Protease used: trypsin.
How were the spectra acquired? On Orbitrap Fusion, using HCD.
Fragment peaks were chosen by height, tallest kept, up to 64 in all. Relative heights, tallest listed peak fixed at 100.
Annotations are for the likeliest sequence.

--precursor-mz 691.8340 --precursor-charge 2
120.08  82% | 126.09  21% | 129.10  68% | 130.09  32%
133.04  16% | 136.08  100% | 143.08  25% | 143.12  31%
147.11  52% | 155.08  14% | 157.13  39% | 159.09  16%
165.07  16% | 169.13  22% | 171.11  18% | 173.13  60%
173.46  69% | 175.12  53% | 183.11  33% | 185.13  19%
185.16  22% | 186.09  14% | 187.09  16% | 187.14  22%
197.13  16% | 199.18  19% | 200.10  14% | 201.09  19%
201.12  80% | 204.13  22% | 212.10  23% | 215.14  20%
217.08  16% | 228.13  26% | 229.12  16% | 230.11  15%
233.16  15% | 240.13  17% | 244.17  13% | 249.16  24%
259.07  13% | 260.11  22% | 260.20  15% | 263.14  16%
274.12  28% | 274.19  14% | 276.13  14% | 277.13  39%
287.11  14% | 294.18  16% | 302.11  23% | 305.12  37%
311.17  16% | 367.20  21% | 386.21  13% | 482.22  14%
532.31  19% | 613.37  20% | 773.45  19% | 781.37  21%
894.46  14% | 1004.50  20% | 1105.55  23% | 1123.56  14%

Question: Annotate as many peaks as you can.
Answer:
mz,ion
147.11,y(1) +K
204.13,y(2) +G
367.20,y(3) +Y
482.22,y(4) +D
781.37,y(7) +ADI
894.46,y(8) +I
1123.56,y(10) +TQ
260.11,b(2) +VC[+57.0215]
129.10,y(1)-H2O
130.09,y(1)-NH3
1004.50,y(9)-H2O
1105.55,y(10)-H2O
133.04,imm C(cam)
136.08,imm Y

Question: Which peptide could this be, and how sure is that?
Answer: VC[+57.0215]TQIADIDYGK, near certain

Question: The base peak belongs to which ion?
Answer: The peak at m/z 136.08 belongs to imm Y, i.e. the immonium ion of tyrosine.

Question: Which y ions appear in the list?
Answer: y1, y2, y3, y4, y7, y8 and y10.

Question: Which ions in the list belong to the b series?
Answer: b2.